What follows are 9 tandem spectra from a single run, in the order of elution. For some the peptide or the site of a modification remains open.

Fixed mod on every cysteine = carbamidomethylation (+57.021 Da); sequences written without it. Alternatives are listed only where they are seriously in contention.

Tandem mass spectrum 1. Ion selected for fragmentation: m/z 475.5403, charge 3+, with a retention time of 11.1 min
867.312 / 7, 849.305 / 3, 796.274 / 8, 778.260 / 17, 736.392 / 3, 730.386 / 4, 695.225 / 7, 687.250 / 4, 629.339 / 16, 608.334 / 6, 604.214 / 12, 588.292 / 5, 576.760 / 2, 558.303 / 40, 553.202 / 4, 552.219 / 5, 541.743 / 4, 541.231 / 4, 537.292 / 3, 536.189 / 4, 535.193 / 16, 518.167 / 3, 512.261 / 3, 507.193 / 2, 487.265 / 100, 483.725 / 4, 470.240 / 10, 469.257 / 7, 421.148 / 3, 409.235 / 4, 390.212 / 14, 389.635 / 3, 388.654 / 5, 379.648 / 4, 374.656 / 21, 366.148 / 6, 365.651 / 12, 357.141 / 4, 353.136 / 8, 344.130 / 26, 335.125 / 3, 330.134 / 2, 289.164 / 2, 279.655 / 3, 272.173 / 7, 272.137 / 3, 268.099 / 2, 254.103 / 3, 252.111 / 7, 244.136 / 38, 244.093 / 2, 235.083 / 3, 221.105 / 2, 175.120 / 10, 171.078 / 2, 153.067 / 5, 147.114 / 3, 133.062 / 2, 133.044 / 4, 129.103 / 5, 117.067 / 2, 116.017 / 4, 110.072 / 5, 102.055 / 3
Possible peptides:
- NHD[Dehydrated]GECTAAPTNR (0.60)
- NHDGE[Dehydrated]CTAAPTNR (0.30)
Measured neutral mass: 1423.599 Da
Ion assignments, assuming the first: 102.06 [imm. E] | 110.07 [imm. H] | 133.04 [imm. C(cam)] | 175.12 [y1] | 235.08 [b2-NH3] | 244.14 [y4^2+] | 252.11 [b2] | 268.10 [b5^2+] | 272.14 [y2-NH3] | 279.66 [y5^2+] | 289.16 [y2] | 389.64 [b7-H2O^2+] | 390.21 [y3] | 421.15 [internal HD[Dehydrated]GE] | 469.26 [y4-H2O] | 470.24 [y4-NH3] | 487.27 [y4] | 507.19 [a5] | 518.17 [b5-NH3] | 535.19 [b5] | 536.19 [b5 iso1] | 558.30 [y5] | 629.34 [y6] | 695.23 [b6] | 730.39 [y7] | 778.26 [b7-H2O] | 796.27 [b7] | 849.31 [b8-H2O] | 867.31 [b8]

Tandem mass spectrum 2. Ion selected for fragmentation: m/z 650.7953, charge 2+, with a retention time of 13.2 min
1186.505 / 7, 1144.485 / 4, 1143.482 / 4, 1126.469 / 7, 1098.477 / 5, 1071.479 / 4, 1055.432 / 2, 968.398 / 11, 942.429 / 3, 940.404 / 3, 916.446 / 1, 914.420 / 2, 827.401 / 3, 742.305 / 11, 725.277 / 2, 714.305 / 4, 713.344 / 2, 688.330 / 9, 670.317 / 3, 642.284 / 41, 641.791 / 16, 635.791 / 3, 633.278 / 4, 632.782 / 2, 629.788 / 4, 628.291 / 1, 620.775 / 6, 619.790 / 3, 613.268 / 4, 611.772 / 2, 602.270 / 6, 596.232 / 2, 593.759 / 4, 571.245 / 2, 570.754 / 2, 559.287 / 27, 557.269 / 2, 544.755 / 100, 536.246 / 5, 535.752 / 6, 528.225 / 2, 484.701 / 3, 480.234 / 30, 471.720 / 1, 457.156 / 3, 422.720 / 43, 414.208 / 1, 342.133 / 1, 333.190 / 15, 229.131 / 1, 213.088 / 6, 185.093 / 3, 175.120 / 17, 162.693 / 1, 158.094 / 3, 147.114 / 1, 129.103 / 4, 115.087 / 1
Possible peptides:
- PDEDREPESAR (0.99)
Elemental formula: C51H81N17O23 | Calculated monoisotopic mass: 1299.5691 Da | Cleavages seen: 9 of 10 | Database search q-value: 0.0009 | Measured neutral mass: 1299.576 Da | Specificity: one end was not made by the enzyme | Residues the ladder does not order: P7-E8
Ion assignments: 158.09 [y1-NH3] | 175.12 [y1] | 185.09 [a2] | 213.09 [b2] | 229.13 [y2-NH3] | 333.19 [y3] | 342.13 [b3] | 414.21 [y7-NH3^2+] | 422.72 [y7^2+] | 457.16 [b4] | 471.72 [y8-NH3^2+] | 480.23 [y8^2+] | 484.70 [b8^2+] | 528.23 [b9^2+] | 535.75 [y9-H2O^2+] | 536.25 [y9-NH3^2+] | 544.76 [y9^2+] | 559.29 [y5] | 593.76 [y10-NH3^2+] | 596.23 [b5-NH3] | 602.27 [y10^2+] | 641.79 [precursor-H2O^2+] | 642.28 [precursor-NH3^2+] | 670.32 [y6-H2O] | 688.33 [y6] | 714.31 [a6] | 725.28 [b6-NH3] | 742.31 [b6] | 827.40 [y7-NH3] | 940.40 [a8] | 942.43 [y8-NH3] | 968.40 [b8] | 1055.43 [b9] | 1071.48 [y9-NH3] | 1098.48 [a10] | 1126.47 [b10] | 1186.51 [y10-NH3]

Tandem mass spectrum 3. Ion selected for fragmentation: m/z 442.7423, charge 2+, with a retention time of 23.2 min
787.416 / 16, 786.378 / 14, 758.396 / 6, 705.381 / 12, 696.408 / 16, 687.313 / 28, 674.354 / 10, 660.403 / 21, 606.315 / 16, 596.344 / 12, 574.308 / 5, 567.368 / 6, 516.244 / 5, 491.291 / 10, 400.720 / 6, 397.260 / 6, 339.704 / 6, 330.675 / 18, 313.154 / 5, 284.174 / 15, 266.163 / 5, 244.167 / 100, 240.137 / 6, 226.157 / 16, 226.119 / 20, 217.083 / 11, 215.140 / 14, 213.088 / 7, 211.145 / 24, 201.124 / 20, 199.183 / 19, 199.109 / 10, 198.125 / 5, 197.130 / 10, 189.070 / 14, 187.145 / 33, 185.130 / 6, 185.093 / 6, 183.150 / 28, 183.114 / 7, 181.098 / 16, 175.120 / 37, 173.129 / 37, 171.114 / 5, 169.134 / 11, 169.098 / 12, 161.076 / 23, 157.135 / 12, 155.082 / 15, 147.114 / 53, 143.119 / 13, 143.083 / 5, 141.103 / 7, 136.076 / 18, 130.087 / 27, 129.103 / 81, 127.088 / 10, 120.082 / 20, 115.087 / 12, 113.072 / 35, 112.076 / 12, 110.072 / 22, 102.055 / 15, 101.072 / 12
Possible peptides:
- TPDIDVPK (0.75)
Measured neutral mass: 883.470 Da
Ion assignments: 129.10 [y1-H2O] | 130.09 [y1-NH3] | 147.11 [y1] | 171.11 [a2] | 181.10 [b2-H2O] | 199.11 [b2] | 226.16 [y2-H2O] | 244.17 [y2]

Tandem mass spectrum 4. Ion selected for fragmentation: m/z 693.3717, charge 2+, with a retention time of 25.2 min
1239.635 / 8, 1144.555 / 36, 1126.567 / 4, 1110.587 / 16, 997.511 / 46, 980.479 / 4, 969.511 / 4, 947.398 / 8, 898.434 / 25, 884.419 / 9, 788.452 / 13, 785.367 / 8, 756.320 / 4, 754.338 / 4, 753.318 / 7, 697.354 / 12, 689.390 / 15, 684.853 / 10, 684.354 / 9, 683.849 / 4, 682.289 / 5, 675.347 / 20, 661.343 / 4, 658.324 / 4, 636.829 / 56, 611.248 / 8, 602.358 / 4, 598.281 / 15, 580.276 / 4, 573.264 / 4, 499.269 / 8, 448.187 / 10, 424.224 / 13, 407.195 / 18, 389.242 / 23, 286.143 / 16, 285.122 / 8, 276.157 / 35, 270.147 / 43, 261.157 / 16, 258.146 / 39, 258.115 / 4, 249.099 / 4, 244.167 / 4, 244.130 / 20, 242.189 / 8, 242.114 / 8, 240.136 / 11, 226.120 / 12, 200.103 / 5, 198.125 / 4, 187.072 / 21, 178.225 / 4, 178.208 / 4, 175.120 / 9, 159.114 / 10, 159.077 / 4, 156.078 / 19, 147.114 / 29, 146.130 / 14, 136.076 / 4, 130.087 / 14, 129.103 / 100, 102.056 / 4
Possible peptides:
- LKDSGD[Dehydrated]VSNVIEK (0.35)
- LKD[Dehydrated]SGDVSNVIEK (0.35)
- LKDS[Dehydrated]GDVSNVIEK (0.20)
Measured neutral mass: 1384.729 Da
Ion assignments, assuming the first: 102.06 [imm. E] | 129.10 [y1-H2O] | 130.09 [y1-NH3] | 147.11 [y1] | 242.19 [b2] | 244.13 [internal KD] | 258.15 [y2-H2O] | 276.16 [y2] | 389.24 [y3] | 580.28 [b6-H2O] | 598.28 [b6] | 602.36 [y5] | 636.83 [y12^2+] | 684.35 [precursor-H2O^2+] | 684.85 [precursor-NH3^2+] | 689.39 [y6] | 697.35 [b7] | 788.45 [y7] | 898.43 [b9] | 969.51 [a10] | 980.48 [b10-NH3] | 997.51 [b10] | 1110.59 [b11] | 1126.57 [y11-H2O] | 1144.56 [y11] | 1239.64 [b12]

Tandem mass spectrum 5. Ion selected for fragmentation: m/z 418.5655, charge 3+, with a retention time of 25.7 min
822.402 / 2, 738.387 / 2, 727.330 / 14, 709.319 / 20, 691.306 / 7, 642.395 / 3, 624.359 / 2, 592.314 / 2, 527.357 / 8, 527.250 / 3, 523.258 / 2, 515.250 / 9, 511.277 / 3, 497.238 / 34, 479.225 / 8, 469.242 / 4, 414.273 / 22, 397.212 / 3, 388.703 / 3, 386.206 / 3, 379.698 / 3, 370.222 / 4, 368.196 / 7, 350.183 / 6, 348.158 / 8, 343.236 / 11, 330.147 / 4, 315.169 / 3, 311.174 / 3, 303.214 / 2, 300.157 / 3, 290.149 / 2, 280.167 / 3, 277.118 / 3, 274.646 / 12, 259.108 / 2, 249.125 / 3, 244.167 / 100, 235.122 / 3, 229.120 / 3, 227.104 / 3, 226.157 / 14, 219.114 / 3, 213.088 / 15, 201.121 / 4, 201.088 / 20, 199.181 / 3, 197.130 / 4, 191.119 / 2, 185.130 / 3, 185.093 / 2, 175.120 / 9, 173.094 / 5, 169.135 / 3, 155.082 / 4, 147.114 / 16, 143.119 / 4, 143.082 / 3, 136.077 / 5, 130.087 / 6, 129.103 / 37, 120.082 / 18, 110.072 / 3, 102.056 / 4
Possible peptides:
- AKGEEPDIAVPK (0.99)
Elemental formula: C55H92N14O19 | Calculated monoisotopic mass: 1252.6663 Da | Cleavages seen: 7 of 11 | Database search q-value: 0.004 | Measured neutral mass: 1252.675 Da | Specificity: one end was not made by the enzyme | Residues the ladder does not order: A1-E4, P6-D7
Ion assignments: 102.06 [imm. E] | 120.08 [b3-H2O^2+] | 129.10 [y1-H2O] | 130.09 [y1-NH3] | 147.11 [y1] | 169.14 [internal VP-CO] | 185.09 [b4-NH3^2+] | 185.13 [internal IA] | 197.13 [internal VP] | 201.12 [internal DI-CO] | 213.09 [internal PD] | 226.16 [y2-H2O] | 227.10 [internal EP] | 229.12 [internal DI] | 244.17 [y2] | 249.13 [b5-H2O^2+] | 300.16 [internal DIA] | 315.17 [internal KGE] | 343.24 [y3] | 368.20 [b4-H2O] | 370.22 [y7^2+] | 386.21 [b4] | 397.21 [internal PDIA] | 414.27 [y4] | 497.24 [b5-H2O] | 515.25 [b5] | 527.36 [y5] | 709.32 [b7-H2O] | 727.33 [b7] | 822.40 [b8-H2O]

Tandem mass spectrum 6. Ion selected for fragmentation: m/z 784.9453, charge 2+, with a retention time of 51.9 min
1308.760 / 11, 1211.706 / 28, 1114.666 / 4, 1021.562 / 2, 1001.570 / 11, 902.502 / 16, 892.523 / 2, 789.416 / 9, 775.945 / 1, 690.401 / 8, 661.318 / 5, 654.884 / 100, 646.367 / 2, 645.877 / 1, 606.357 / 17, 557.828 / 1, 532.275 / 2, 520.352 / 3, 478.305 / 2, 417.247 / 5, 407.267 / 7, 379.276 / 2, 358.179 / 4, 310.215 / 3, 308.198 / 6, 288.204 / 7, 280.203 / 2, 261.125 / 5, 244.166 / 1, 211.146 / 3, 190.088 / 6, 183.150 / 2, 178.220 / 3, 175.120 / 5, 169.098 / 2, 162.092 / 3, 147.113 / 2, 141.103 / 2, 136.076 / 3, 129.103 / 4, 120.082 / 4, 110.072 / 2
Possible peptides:
- [Acetyl]-FAPPLVIKEDELR (0.90)
Elemental formula: C73H117N17O21 | Calculated monoisotopic mass: 1567.8610 Da | Cleavages seen: 12 of 12 | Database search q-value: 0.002 | Measured neutral mass: 1567.876 Da | Residues the ladder does not order: none
Ion assignments: 120.08 [imm. F] | 141.10 [internal AP-CO] | 162.09 [a1] | 169.10 [internal AP] | 175.12 [y1] | 183.15 [internal PL-CO] | 190.09 [b1] | 211.15 [internal PL] | 261.13 [b2] | 288.20 [y2] | 308.20 [internal PPL] | 310.22 [internal PLV] | 358.18 [b3] | 407.27 [internal PPLV] | 417.25 [y3] | 520.35 [internal PPLVI] | 532.28 [y4] | 557.83 [y9^2+] | 606.36 [y10^2+] | 645.88 [y11-H2O^2+] | 646.37 [y11-NH3^2+] | 654.88 [y11^2+] | 661.32 [y5] | 690.40 [y12^2+] | 775.95 [precursor-H2O^2+] | 789.42 [y6] | 902.50 [y7] | 1001.57 [y8] | 1114.67 [y9] | 1211.71 [y10] | 1308.76 [y11]

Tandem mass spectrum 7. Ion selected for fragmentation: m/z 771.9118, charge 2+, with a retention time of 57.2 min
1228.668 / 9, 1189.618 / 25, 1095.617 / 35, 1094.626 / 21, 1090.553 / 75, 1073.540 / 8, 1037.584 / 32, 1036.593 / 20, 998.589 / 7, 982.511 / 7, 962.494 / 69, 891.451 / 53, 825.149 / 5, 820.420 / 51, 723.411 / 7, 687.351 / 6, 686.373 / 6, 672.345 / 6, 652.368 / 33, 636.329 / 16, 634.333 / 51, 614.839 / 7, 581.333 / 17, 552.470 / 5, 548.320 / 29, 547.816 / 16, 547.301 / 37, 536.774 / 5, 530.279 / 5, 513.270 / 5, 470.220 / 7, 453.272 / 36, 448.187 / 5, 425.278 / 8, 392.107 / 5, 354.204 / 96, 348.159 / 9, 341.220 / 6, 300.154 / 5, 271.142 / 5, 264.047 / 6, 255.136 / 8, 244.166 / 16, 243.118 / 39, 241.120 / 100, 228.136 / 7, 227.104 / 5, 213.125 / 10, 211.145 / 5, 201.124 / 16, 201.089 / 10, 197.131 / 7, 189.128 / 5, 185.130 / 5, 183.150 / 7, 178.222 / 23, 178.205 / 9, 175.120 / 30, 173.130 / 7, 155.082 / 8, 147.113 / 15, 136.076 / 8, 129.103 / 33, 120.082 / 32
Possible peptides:
- [Delta:H(2)C(2)]-VDIVQAAWSPFQR (0.90)
Calculated monoisotopic mass: 1541.7991 Da | Cleavages seen: 9 of 12 | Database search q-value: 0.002 | Measured neutral mass: 1541.809 Da | Residues the ladder does not order: V1-D2, P10-Q12
Ion assignments: 120.08 [imm. F] | 175.12 [y1] | 213.13 [a2] | 228.14 [internal VQ] | 241.12 [b2] | 271.14 [internal QAA] | 341.22 [internal IVQ] | 354.20 [b3] | 425.28 [a4] | 453.27 [b4] | 530.28 [y4-NH3] | 536.77 [y9-H2O^2+] | 547.30 [y4] | 581.33 [b5] | 634.33 [y5] | 652.37 [b6] | 723.41 [b7] | 820.42 [y6] | 891.45 [y7] | 962.49 [y8] | 1073.54 [y9-NH3] | 1090.55 [y9] | 1189.62 [y10]

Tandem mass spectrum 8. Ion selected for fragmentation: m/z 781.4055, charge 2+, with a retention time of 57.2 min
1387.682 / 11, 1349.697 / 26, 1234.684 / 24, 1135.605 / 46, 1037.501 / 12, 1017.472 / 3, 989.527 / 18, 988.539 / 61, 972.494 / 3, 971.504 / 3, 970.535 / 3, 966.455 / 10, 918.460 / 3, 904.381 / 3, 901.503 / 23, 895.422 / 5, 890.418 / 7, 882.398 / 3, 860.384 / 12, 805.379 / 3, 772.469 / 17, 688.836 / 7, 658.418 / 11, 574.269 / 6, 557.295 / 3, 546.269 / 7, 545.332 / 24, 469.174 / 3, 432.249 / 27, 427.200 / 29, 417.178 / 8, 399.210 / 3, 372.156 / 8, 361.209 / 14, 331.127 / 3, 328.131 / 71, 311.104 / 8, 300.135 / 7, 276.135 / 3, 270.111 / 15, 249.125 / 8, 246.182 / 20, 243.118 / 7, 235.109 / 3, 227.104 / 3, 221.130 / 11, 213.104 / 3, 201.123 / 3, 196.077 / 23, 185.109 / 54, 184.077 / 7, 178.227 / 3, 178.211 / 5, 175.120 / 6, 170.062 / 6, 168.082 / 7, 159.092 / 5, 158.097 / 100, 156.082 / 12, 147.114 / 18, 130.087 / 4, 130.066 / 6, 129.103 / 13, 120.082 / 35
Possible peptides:
- [Delta:H(2)C(2)]-WDVFSENLLADVK (0.75)
Measured neutral mass: 1560.796 Da
Ion assignments: 120.08 [imm. F] | 129.10 [y1-H2O] | 130.09 [y1-NH3] | 147.11 [y1] | 159.09 [imm. W] | 185.11 [a1] | 213.10 [b1] | 235.11 [internal FS] | 246.18 [y2] | 300.14 [a2] | 328.13 [b2] | 331.13 [internal SEN] | 361.21 [y3] | 399.21 [a3] | 427.20 [b3] | 432.25 [y4] | 545.33 [y5] | 546.27 [a4] | 574.27 [b4] | 658.42 [y6] | 772.47 [y7] | 901.50 [y8] | 904.38 [b7] | 970.54 [y9-H2O] | 971.50 [y9-NH3] | 972.49 [y9-NH3 iso1] | 988.54 [y9] | 989.53 [y9 iso1] | 1017.47 [b8] | 1135.61 [y10] | 1234.68 [y11] | 1349.70 [y12]

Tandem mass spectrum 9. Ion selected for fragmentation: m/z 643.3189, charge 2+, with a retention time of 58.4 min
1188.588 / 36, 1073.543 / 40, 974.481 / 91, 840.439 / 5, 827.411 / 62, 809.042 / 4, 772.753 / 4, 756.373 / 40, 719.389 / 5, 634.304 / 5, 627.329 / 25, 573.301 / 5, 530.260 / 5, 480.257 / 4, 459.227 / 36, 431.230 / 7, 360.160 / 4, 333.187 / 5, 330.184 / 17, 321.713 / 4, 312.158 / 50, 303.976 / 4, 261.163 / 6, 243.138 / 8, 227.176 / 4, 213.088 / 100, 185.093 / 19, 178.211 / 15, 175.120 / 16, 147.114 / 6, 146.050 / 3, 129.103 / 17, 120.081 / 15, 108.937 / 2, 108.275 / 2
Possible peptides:
- PDVFAEFFSAR (0.99)
Elemental formula: C61H84N14O17 | Calculated monoisotopic mass: 1284.6139 Da | Cleavages seen: 9 of 10 | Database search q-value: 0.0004 | Measured neutral mass: 1284.623 Da | Specificity: one end was not made by the enzyme | Residues the ladder does not order: S9-A10
Ion assignments: 120.08 [imm. F] | 175.12 [y1] | 185.09 [a2] | 213.09 [b2] | 312.16 [b3] | 333.19 [y3] | 431.23 [a4] | 459.23 [b4] | 480.26 [y4] | 530.26 [b5] | 627.33 [y5] | 756.37 [y6] | 827.41 [y7] | 974.48 [y8] | 1073.54 [y9] | 1188.59 [y10]

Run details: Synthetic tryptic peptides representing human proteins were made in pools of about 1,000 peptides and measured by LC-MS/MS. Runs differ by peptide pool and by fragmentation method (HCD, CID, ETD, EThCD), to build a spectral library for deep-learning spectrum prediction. Sample details: run type: standard; material: synthetic tryptic peptide pool. The mass spectrometer used was Orbitrap Fusion ETD, with HCD as the fragmentation method. Material: synthetic peptides.